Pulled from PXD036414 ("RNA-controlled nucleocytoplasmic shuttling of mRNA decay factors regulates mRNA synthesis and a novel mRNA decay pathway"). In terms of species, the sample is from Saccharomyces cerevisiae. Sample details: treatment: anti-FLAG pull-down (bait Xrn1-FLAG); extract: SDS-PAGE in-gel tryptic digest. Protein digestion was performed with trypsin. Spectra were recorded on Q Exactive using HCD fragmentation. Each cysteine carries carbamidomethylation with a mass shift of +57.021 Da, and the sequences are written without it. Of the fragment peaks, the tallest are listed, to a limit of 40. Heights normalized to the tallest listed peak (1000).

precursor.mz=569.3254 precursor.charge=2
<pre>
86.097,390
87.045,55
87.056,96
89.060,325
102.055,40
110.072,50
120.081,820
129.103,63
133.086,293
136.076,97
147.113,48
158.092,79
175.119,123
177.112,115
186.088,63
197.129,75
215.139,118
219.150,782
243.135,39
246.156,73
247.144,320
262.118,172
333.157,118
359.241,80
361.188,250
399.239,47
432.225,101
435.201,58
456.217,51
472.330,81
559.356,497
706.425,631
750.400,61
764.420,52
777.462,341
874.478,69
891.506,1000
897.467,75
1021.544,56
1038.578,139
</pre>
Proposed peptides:
1) VFNAFSILAR: 99%
Formula: C54H84N14O13
Calculated mass: 1136.6342 Da
Bonds covered: 8 of 9
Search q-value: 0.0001
From protein: Increased sodium tolerance protein 2 (IST2, P38250)
Protein positions: 336-345
Measured neutral mass: 1136.636 Da
Peak identities:
<pre>
86.097,390 = immonium L/I
87.045,55 = ?
87.056,96 = immonium N
89.060,325 = ?
102.055,40 = ?
110.072,50 = ?
120.081,820 = immonium F
129.103,63 = ?
133.086,293 = ?
136.076,97 = ?
147.113,48 = ?
158.092,79 = y(1)-NH3+
175.119,123 = y(1)+
177.112,115 = ?
186.088,63 = int NA
197.129,75 = ?
215.139,118 = ?
219.150,782 = a(2)+
243.135,39 = ?
246.156,73 = y(2)+
247.144,320 = b(2)+
262.118,172 = int FN
333.157,118 = int FNA
359.241,80 = y(3)+
361.188,250 = b(3)+
399.239,47 = ?
432.225,101 = b(4)+
435.201,58 = ?
456.217,51 = ?
472.330,81 = ?
559.356,497 = y(5)+
706.425,631 = y(6)+
750.400,61 = ?
764.420,52 = ?
777.462,341 = y(7)+
874.478,69 = b(8)-H2O+
891.506,1000 = y(8)+
897.467,75 = ?
1021.544,56 = y(9)-NH3+
1038.578,139 = y(9)+
</pre>